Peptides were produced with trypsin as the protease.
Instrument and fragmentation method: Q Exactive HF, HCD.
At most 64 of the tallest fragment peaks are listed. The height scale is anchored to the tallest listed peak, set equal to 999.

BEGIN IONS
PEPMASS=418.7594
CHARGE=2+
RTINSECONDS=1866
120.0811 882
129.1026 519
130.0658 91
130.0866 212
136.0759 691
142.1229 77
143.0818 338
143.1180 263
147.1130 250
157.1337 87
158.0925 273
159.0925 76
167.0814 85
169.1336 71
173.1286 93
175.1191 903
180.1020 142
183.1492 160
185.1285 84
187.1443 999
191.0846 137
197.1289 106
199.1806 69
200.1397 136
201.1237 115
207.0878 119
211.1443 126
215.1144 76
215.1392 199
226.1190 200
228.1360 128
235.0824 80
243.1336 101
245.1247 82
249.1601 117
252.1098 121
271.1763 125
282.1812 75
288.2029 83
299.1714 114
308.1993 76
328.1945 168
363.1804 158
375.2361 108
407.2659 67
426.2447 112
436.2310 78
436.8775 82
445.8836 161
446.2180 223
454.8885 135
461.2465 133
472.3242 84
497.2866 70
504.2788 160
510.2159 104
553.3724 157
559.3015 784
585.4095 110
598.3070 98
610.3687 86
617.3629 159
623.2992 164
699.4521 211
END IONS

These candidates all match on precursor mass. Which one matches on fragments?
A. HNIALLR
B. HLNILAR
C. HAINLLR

Answer: A
How many b and y ions does each candidate match? 7 for A, 3 for B and 4 for C.

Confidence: 99%
Annotation: y_1 at 175.12; y_1-17 at 158.09; y_6 at 699.45; y_2-17 at 271.18; b_2 at 252.11; y_5 at 585.41; y_4 at 472.32; y_2 at 288.20; b_2-17 at 235.08; b_4 at 436.23